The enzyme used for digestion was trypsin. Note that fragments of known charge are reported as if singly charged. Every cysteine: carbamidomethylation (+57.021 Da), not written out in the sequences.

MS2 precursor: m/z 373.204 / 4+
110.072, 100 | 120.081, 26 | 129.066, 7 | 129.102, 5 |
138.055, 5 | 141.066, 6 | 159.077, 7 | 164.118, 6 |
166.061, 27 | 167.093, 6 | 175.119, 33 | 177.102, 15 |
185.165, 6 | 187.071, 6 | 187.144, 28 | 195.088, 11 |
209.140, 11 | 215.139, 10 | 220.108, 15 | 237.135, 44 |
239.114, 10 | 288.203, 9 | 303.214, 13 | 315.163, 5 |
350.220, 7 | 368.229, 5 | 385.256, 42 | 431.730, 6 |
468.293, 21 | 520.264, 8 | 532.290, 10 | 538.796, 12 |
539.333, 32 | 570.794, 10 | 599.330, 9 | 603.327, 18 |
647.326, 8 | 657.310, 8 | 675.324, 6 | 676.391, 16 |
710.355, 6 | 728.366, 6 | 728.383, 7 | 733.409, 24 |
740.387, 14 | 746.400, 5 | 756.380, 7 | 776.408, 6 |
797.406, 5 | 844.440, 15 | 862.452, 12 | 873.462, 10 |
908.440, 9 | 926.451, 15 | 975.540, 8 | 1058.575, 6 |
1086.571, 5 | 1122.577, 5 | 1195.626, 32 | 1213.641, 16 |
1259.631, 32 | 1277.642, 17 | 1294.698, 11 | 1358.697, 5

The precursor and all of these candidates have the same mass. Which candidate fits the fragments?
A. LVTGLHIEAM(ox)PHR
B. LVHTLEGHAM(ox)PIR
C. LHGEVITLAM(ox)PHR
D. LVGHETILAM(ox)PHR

Option B: LVHTLEGHAM(ox)PIR. The b and y ion matches total 2 for A, 11 for B, 2 for C and 3 for D.

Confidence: very high
Assignments:
imm(H)	110.072
y1	175.119
a2	185.165
y2	288.203
b3	350.220
y3-NH3	368.229
y3	385.256
y4-CH4SO	468.293
y4	532.290
y10-CH4SO^2	538.796
y5-CH4SO	539.333
y10^2	570.794
y5	603.327
y6-CH4SO	676.391
y7-CH4SO	733.409
y6	740.387
y7	797.406
y8-CH4SO	862.452
y8-H2O	908.440
y8	926.451
y9-CH4SO	975.540
y10-H2O	1122.577
y11-CH4SO	1213.641
y11-H2O	1259.631
y11	1277.642
y12-H2O	1358.697